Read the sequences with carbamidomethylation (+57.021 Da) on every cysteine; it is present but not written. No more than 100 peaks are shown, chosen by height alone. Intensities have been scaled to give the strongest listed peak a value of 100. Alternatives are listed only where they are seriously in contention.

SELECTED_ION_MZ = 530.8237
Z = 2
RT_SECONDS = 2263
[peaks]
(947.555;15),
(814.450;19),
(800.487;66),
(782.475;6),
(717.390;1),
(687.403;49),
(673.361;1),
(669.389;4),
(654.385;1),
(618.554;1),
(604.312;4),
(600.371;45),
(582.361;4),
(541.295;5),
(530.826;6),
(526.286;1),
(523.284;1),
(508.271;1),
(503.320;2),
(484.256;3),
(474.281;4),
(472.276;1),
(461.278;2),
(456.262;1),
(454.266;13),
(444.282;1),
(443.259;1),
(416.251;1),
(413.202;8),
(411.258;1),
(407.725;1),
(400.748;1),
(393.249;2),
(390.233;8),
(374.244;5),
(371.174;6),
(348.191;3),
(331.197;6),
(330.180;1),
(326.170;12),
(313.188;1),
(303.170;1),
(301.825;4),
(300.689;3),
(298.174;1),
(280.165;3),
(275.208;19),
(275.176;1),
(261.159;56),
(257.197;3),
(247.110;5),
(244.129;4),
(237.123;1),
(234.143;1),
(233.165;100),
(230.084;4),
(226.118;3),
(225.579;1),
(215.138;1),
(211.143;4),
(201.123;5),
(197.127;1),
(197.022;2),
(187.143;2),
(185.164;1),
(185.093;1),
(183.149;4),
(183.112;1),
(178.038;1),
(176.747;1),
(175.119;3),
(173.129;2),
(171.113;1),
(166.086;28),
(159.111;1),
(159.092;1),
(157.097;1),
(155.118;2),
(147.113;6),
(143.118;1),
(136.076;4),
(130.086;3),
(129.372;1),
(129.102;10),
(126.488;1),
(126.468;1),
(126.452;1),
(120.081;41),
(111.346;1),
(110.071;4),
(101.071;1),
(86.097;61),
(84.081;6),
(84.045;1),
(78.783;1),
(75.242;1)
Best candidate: LFLSPLDKK
Reliability: high, 99%
Chemical formula: C51H85N11O13; Calculated monoisotopic mass: 1059.6328 Da; Precursor error: +0.0 ppm; Measured neutral mass: 1059.633 Da; Residues the ladder does not order: none
Fragment matches: 147.113 is y1, 275.208 is y2, 390.233 is y3, 503.320 is y4, 600.371 is y5, 300.689 is y5^2, 687.403 is y6, 800.487 is y7, 400.748 is y7^2, 947.555 is y8, 474.281 is y8^2, 261.159 is b2, 374.244 is b3, 461.278 is b4, 129.102 is y1-H2O, 130.086 is y1-NH3, 257.197 is y2-H2O, 582.361 is y5-H2O, 669.389 is y6-H2O, 782.475 is y7-H2O, 233.165 is a2, 530.826 is precursor^2, 157.097 is int(SP-CO), 173.129 is int(LS-CO), 183.112 is int(LS-H2O), 183.149 is int(PL-CO), 185.093 is int(SP), 201.123 is int(LS), 211.143 is int(PL), 244.129 is int(DK), 280.165 is int(LSP-H2O), 298.174 is int(LSP), 326.170 is int(PLD), 330.180 is int(FLS-H2O), 348.191 is int(FLS), 411.258 is int(LSPL), 413.202 is int(SPLD), 454.266 is int(PLDK), 84.081 is K-NH3 immonium, 86.097 is L/I immonium, 120.081 is F immonium

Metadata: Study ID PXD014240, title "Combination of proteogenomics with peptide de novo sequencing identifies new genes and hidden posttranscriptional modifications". The origin of the sample is Sordaria macrospora. Experimental condition: strain: R19027 (wild type); genotype: wild type; genome: PRJNA391581; material: mycelium; time: 7 days; medium: BMM liquid medium; method: trypsin digestion, pH 8. Enzymatic digestion was performed using trypsin.